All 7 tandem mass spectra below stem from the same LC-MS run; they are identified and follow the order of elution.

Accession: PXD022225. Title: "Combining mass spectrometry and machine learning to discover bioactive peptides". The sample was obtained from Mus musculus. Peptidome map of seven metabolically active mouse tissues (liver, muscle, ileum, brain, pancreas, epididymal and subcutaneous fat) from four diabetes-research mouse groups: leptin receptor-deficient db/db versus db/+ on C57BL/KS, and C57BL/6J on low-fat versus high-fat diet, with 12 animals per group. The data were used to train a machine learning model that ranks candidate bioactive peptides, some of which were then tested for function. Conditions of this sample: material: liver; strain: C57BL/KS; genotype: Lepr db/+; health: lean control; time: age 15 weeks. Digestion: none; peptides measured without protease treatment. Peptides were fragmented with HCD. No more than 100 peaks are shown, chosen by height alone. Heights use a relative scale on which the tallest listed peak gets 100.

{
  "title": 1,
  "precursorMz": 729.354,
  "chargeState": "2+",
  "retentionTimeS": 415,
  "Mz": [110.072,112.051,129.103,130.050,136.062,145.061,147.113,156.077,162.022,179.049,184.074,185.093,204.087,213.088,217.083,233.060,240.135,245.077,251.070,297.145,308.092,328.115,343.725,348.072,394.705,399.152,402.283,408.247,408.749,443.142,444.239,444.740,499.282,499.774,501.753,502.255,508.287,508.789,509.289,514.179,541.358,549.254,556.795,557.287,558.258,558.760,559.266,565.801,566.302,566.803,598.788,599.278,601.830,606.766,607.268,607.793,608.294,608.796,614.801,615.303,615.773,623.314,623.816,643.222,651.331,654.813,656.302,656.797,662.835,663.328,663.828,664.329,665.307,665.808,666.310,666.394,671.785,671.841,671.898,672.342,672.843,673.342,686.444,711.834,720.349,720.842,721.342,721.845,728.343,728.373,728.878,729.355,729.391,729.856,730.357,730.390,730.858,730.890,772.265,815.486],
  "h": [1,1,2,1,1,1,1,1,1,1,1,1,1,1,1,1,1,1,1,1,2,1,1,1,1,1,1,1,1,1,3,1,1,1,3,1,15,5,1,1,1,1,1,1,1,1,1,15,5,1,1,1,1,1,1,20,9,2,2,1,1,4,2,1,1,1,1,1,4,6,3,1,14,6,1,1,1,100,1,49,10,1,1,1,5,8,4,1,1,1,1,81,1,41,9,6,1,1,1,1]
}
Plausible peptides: {"DPDDAEEQRRVK": "90%"}
Assignments:
129.103,y_1-H2O
147.113,y_1
185.093,a_2
213.088,b_2
328.115,b_3
399.152,internal-PDDA
402.283,y_3
408.247,y_6++
408.749,y_6++ iso1
443.142,b_4
499.282,y_8-H2O++
499.774,y_8-NH3++
508.287,y_8++
508.789,y_8++ iso1
509.289,y_8++ iso2
514.179,b_5
541.358,y_4-NH3
556.795,y_9-H2O++
557.287,y_9-NH3++
565.801,y_9++
566.302,y_9++ iso1
566.803,y_9++ iso2
606.766,b_10++
607.268,b_10++ iso1
614.801,y_10-NH3++
615.303,y_10-NH3++ iso1
623.314,y_10++
623.816,y_10++ iso1
643.222,b_6
656.302,b_11++
656.797,b_11++ iso1
662.835,y_11-H2O++
663.328,y_11-NH3++
663.828,y_11-NH3++ iso1
664.329,y_11-NH3++ iso2
671.841,y_11++
672.342,y_11++ iso1
672.843,y_11++ iso2
673.342,y_11++ iso3
686.444,y_5
720.349,parent-H2O++
720.842,parent-NH3++
721.342,parent-NH3++ iso1
721.845,parent-NH3++ iso2
729.355,parent++
729.856,parent++ iso1
730.357,parent++ iso2
730.858,parent++ iso3
772.265,b_7
815.486,y_6

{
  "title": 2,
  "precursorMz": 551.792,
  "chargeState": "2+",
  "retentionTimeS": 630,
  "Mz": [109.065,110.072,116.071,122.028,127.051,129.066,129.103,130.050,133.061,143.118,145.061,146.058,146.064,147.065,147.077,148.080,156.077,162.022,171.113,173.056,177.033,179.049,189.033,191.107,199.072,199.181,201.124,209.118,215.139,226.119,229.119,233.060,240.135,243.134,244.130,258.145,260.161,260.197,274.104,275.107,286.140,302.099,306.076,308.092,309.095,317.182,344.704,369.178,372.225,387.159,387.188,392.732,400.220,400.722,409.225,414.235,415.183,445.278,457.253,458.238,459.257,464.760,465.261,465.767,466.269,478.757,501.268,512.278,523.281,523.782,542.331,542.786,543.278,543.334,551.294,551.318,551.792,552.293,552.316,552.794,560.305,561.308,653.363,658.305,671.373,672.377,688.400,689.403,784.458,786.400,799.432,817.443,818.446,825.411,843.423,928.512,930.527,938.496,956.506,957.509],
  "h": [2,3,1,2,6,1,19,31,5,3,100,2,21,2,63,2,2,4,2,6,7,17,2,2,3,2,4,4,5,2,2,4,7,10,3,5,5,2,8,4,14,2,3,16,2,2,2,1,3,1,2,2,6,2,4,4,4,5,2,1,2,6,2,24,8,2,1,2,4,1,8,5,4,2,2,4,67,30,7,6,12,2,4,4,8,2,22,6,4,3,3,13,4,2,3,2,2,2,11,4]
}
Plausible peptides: {"GDLEKDKGLQ": "99%"}
Assignments:
129.066,y_1-H2O
130.050,y_1-NH3
143.118,internal-GL-CO
145.061,a_2
146.064,a_2 iso1
147.077,y_1
148.080,y_1 iso1
171.113,internal-GL
173.056,b_2
201.124,internal-DL-CO
229.119,internal-DL
243.134,y_2-NH3
244.130,internal-KD
258.145,a_3
260.161,y_2
286.140,b_3
317.182,y_3
344.704,y_6++
372.225,internal-KDK
387.188,a_4
400.220,y_7-H2O++
400.722,y_7-H2O++ iso1
409.225,y_7++
414.235,internal-DKGL
415.183,b_4
445.278,y_4
457.253,y_8-NH3++
465.767,y_8++
466.269,y_8++ iso1
478.757,b_9++
501.268,internal-EKDK
523.281,y_9++
523.782,y_9++ iso1
542.786,parent-H2O++
543.278,b_5
551.792,parent++
552.293,parent++ iso1
552.794,parent++ iso2
560.305,y_5
561.308,y_5 iso1
658.305,b_6
671.373,y_6-NH3
672.377,y_6-NH3 iso1
688.400,y_6
689.403,y_6 iso1
786.400,b_7
799.432,y_7-H2O
817.443,y_7
818.446,y_7 iso1
825.411,b_8-H2O
843.423,b_8
928.512,a_9
930.527,y_8
938.496,b_9-H2O
956.506,b_9
957.509,b_9 iso1

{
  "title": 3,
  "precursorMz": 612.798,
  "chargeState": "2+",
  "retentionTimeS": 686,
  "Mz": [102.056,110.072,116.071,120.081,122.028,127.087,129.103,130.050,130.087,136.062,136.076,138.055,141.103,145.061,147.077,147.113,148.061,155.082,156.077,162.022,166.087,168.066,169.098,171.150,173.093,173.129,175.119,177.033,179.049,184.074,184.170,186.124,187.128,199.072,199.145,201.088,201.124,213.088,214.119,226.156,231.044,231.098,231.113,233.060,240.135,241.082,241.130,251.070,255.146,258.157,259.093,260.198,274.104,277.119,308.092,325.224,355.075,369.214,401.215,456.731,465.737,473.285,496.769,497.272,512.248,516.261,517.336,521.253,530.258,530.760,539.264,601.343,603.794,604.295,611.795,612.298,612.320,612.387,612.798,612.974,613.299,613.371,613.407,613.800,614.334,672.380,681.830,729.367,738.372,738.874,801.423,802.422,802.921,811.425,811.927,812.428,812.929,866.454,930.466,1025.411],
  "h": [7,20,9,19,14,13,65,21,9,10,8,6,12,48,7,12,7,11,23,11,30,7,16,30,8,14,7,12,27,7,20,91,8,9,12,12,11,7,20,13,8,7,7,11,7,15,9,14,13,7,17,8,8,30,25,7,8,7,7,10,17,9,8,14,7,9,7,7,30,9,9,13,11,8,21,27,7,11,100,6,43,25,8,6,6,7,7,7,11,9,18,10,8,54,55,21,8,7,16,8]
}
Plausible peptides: {"TRSKQAEEEF": "99%"}
Assignments:
102.056,imm(E)
120.081,imm(F)
166.087,y_1
241.130,b_2-NH3
258.157,b_2
277.119,y_2-H2O
401.215,b_7++
456.731,b_8-H2O++
465.737,b_8++
473.285,b_4
521.253,b_9-H2O++
530.258,b_9++
530.760,b_9++ iso1
601.343,b_5
603.794,parent-H2O++
604.295,parent-H2O++ iso1
612.798,parent++
613.299,parent++ iso1
613.800,parent++ iso2
672.380,b_6
801.423,b_7
802.422,b_7 iso1
930.466,b_8

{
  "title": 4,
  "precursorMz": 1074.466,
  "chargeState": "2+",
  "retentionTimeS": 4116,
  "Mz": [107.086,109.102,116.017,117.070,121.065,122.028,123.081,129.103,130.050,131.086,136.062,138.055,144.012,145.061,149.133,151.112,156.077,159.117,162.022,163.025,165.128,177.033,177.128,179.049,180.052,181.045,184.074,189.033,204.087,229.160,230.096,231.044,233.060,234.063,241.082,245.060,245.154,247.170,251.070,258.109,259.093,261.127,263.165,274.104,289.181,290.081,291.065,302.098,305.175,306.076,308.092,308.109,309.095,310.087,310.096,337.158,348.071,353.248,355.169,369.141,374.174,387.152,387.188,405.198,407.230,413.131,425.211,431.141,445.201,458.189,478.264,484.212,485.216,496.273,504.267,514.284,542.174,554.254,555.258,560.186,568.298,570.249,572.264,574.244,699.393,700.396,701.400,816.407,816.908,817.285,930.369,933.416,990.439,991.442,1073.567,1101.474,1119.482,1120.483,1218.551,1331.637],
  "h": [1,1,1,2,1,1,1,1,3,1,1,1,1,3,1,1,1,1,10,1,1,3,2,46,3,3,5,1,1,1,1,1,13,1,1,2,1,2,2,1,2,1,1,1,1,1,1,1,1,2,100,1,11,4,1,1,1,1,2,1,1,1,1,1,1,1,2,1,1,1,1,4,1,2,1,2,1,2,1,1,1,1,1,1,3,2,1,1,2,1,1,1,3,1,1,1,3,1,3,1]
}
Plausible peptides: {"GDEEEEQLVEGGENEVEEK": "90%"}
Assignments:
129.103,y_1-H2O
145.061,a_2
274.104,a_3
302.098,b_3
387.188,y_3-H2O
405.198,y_3
413.131,b_4-H2O
431.141,b_4
504.267,y_4
542.174,b_5-H2O
560.186,b_5
817.285,b_7
930.369,b_8
933.416,y_8
990.439,y_9
991.442,y_9 iso1
1101.474,y_10-H2O
1119.482,y_10
1120.483,y_10 iso1
1218.551,y_11
1331.637,y_12

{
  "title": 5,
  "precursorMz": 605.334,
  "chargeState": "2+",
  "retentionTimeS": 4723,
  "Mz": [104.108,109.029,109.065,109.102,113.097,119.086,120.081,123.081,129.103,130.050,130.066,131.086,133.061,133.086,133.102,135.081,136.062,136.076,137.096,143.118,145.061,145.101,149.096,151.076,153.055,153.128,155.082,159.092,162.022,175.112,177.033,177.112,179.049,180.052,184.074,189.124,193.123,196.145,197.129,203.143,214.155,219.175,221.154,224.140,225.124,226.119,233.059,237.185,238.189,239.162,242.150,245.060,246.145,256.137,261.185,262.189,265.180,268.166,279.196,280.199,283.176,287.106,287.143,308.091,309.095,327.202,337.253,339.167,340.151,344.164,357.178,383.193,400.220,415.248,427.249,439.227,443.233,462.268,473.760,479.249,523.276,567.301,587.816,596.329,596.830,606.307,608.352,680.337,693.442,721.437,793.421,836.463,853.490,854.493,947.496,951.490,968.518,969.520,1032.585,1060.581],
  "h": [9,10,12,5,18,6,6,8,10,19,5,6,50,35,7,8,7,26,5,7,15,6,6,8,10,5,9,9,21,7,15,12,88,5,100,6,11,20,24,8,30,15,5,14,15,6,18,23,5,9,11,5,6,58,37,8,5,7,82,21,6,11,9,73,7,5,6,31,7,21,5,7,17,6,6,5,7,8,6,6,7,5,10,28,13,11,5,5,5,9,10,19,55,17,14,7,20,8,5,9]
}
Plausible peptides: {"QLDPSRLPGIN": "99%"}
Assignments:
133.061,y_1
214.155,a_2
224.140,b_2-H2O
225.124,b_2-NH3
242.150,b_2
246.145,y_2
268.166,internal-LPG
339.167,b_3-H2O
340.151,b_3-NH3
357.178,b_3
383.193,y_4-NH3
400.220,y_4
427.249,y_8++
473.760,b_9-H2O++
596.329,parent-H2O++
596.830,parent-H2O++ iso1
608.352,internal-PSRLPG
680.337,b_6-NH3
793.421,b_7-NH3
836.463,y_8-NH3
853.490,y_8
854.493,y_8 iso1
947.496,b_9-NH3
951.490,y_9-NH3
968.518,y_9
969.520,y_9 iso1
1060.581,b_10-NH3

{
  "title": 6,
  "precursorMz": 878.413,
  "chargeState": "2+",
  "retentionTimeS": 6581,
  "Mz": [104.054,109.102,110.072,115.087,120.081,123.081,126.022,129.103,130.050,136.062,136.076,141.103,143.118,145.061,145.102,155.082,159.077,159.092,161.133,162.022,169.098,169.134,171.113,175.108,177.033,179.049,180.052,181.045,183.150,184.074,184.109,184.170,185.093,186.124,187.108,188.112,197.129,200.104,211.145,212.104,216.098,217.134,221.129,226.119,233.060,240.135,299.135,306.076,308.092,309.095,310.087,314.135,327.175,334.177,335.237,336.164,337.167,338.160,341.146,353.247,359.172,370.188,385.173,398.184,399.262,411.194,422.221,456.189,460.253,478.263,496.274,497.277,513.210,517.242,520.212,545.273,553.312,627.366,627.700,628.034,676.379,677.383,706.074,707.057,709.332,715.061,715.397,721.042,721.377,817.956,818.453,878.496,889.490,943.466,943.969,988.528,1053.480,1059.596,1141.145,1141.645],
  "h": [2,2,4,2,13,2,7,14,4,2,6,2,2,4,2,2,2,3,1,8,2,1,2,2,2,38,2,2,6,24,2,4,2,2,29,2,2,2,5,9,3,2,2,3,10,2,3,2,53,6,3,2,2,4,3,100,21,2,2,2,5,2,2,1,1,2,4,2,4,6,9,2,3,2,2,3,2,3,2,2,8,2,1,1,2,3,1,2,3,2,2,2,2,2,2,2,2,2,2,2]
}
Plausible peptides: {"GPGWDPVTGWGTPNFPA": "90%"}
Assignments:
120.081,imm(F)
155.082,b_2
159.092,imm(W)
169.098,y_2-H2O
184.109,a_3
187.108,y_2
188.112,y_2 iso1
212.104,b_3
334.177,y_3
370.188,a_4
398.184,b_4
513.210,b_5
545.273,y_5
709.332,b_7
1053.480,b_10

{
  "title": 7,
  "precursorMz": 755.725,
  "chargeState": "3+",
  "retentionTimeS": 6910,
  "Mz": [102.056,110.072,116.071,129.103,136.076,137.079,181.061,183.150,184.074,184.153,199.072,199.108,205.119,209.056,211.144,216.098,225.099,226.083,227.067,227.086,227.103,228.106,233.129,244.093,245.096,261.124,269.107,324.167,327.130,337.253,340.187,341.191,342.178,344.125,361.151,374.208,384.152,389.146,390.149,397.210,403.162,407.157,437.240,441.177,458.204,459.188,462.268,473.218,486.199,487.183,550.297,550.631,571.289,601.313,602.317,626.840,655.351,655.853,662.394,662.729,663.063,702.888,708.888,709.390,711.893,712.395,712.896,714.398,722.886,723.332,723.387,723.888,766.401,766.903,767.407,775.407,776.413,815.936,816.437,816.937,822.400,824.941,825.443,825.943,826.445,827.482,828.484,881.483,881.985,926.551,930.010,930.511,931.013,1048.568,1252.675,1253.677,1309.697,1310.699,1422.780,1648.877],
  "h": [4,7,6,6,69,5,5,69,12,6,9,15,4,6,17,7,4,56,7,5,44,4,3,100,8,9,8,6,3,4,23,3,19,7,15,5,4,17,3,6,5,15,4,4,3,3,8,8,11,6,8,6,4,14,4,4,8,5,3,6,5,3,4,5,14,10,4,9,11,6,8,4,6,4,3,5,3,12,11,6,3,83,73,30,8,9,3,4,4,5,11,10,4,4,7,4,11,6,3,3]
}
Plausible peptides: {"ENYPIPELGPNDVLLKMHSV": "99%"}
Assignments:
102.056,a_1
110.072,imm(H)
136.076,imm(Y)
137.079,imm(Y) iso1
183.150,internal-PI-CO
184.153,internal-PI-CO iso1
199.108,internal-PE-CO
205.119,y_2
211.144,internal-PI
216.098,a_2
225.099,internal-HS
226.083,b_2-H2O
227.067,b_2-NH3
227.086,b_2-H2O iso1
227.103,internal-PE
228.106,internal-PE iso1
233.129,internal-YP-CO
244.093,b_2
245.096,b_2 iso1
261.124,internal-YP
269.107,internal-MH
324.167,y_3-H2O
327.130,internal-PND
340.187,internal-IPE
341.191,internal-IPE iso1
342.178,y_3
374.208,internal-YPI
384.152,internal-GPND
389.146,b_3-H2O
390.149,b_3-H2O iso1
397.210,internal-PELG
407.157,b_3
437.240,internal-PIPE
473.218,y_4
486.199,b_4-H2O
487.183,b_4-NH3
601.313,y_5
602.317,y_5 iso1
626.840,y_11++
655.351,y_12++
655.853,y_12++ iso1
702.888,y_13-H2O++
711.893,y_13++
712.395,y_13++ iso1
712.896,y_13++ iso2
714.398,y_6
815.936,y_15-H2O++
816.437,y_15-H2O++ iso1
816.937,y_15-H2O++ iso2
824.941,y_15++
825.443,y_15++ iso1
825.943,y_15++ iso2
826.445,y_15++ iso3
827.482,y_7
828.484,y_7 iso1
881.483,y_16++
881.985,y_16++ iso1
926.551,y_8
930.010,y_17++
930.511,y_17++ iso1
931.013,y_17++ iso2
1252.675,y_11
1253.677,y_11 iso1
1309.697,y_12
1310.699,y_12 iso1
1422.780,y_13
1648.877,y_15